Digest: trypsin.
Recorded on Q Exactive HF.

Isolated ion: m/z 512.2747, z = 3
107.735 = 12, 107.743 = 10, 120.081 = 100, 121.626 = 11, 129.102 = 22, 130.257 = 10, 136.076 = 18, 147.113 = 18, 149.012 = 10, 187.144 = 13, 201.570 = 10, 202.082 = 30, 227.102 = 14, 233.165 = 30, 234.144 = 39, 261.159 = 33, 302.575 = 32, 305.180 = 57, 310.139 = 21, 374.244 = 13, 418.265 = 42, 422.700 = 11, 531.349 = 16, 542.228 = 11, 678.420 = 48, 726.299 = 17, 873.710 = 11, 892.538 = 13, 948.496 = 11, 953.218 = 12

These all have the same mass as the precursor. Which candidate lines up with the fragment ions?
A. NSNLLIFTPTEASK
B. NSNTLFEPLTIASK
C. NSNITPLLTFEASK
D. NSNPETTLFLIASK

D (NSNPETTLFLIASK). Per candidate, the matched b and y ions number 4 for A, 5 for B, 4 for C and 7 for D.

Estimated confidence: 99%
Marked peaks: 120.081 imm(F) | 305.180 y3 | 678.420 y6 | 418.265 y4 | 234.144 y2 | 261.159 int(LF) | 233.165 int(LF-CO) | 202.082 b2 | 129.102 y1-H2O | 147.113 y1 | 726.299 b7-H2O | 531.349 y5 | 227.102 int(PE) | 374.244 int(LFL)